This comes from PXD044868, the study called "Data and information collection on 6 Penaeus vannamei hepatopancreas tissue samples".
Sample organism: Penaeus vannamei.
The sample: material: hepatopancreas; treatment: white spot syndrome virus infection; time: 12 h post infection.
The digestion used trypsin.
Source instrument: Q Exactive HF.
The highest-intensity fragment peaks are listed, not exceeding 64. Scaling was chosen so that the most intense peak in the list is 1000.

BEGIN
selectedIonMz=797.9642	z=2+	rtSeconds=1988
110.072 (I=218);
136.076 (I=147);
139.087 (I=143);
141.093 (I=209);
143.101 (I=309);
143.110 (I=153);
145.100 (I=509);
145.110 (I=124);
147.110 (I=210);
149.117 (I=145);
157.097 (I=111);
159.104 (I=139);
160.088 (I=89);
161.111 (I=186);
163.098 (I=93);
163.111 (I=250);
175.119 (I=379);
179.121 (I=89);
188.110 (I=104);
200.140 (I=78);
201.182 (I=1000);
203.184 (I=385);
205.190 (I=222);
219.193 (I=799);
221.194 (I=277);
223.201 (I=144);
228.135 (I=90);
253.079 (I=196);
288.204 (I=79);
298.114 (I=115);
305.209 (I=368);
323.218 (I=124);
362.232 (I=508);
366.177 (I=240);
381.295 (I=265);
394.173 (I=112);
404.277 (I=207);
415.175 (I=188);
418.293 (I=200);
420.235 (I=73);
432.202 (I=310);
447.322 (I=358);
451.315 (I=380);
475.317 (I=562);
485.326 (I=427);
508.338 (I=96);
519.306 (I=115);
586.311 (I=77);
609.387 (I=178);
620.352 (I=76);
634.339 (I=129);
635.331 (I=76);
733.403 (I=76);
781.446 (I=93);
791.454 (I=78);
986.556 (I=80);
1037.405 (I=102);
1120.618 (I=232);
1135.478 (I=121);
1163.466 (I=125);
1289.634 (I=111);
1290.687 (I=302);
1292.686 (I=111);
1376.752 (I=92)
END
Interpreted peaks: 451.315 = y1 +K[+304.2054]; 508.338 = y2 +G; 609.387 = y3 +T; 781.446 = y5 +GD; 1120.618 = y8 +PLE; 362.232 = b1 +[+304.2054]-G; 475.317 = b2 +L; 986.556 = b7; 447.322 = a2
Likeliest peptide: [+304.2054]-GLPLEGDTGK[+304.2054]
Est. probability: 99%
Modifications: an iTRAQ 8-plex tag on the N-terminus and an iTRAQ 8-plex tag on K10
Elemental formula: C56[13C]14H119N17[15N]2O22
Precursor mass error: -3.1 ppm
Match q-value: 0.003
Source protein: Dystroglycan 1 (C7M84_010936, A0A3R7M210)
Residues: 685-694
Protein's organism: Penaeus vannamei
Measured neutral mass: 1593.914 Da
Specificity: one end was not made by the enzyme